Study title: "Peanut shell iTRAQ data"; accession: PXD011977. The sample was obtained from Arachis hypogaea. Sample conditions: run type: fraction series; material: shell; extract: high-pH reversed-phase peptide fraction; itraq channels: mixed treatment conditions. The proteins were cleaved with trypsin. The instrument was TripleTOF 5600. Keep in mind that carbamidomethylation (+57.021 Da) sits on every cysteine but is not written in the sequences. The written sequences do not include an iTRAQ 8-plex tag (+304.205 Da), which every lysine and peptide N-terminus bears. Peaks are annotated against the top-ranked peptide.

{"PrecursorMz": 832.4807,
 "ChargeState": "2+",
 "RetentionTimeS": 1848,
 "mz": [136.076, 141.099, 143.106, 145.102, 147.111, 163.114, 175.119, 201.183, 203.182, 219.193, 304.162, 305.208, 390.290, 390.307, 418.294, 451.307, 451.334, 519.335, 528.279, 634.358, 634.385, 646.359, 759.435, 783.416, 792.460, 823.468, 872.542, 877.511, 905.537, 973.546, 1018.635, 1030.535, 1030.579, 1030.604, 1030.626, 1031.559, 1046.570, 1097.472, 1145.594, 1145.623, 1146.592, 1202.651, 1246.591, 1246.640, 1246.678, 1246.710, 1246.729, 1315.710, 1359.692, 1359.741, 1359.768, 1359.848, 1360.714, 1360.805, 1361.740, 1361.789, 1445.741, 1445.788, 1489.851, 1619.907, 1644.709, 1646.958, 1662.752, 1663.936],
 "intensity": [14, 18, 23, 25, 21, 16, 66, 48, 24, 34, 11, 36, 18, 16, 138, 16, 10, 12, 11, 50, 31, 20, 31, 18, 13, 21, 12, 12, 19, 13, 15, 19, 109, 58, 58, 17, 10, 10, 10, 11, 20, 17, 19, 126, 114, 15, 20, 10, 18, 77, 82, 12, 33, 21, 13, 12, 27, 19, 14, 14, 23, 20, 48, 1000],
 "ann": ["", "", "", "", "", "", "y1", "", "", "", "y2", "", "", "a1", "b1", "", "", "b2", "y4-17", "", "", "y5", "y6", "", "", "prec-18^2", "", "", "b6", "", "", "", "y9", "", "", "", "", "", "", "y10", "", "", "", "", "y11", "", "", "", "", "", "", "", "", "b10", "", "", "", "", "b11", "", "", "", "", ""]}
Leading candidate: ITDGTLLTQIER
Chance of being right: 99%
Could also be: none
Modifications: only the fixed ones | Monoisotopic mass: 1662.9459 Da | Share of listed intensity explained: 21% | Bonds covered: 7 of 11 | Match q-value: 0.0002 | Measured neutral mass: 1662.947 Da